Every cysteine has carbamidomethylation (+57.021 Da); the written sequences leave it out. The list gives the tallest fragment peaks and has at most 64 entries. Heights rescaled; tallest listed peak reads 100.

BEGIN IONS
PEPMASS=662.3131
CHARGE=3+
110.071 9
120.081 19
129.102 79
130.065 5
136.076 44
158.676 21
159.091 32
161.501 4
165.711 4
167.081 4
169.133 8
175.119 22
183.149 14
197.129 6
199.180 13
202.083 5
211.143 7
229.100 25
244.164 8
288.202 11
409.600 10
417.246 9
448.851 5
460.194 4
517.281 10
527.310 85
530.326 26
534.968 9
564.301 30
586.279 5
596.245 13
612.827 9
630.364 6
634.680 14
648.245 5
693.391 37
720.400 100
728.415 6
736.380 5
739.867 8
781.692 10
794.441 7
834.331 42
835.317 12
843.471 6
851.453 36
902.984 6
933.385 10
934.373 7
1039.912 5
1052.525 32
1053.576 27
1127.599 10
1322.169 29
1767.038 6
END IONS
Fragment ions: Y immonium at 136.076; W immonium at 159.091; y1 at 175.119; y2 at 288.202; y3 at 417.246; y4 at 530.326; b11 2+ at 596.245; b6 at 648.245; y5 at 693.391; y6 at 794.441; b7 at 834.331; y7 at 851.453; b8 at 933.385; y9 at 1052.525
Peptide: KSDDDSWVSNGTYLELR (confident)
Modified residues: none; Calculated mass: 1983.9174 Da; Bonds covered: 10 of 16; Source protein: Oxysterol-binding protein-related protein 3 (OSBPL3, Q9H4L5); Order not shown by the fragments: K1-S6, S9-N10

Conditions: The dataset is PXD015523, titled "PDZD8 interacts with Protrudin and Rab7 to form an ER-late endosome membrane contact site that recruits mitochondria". Organism: Homo sapiens. Sample details: strain: HCT116; material: cells; treatment: DSP crosslinking; extract: immunoprecipitation, on-bead tryptic digest. The peptides result from digestion with trypsin. The spectra were recorded on Q Exactive Plus. Fragment m/z values are singly charged equivalents where a charge could be assigned, and as recorded otherwise.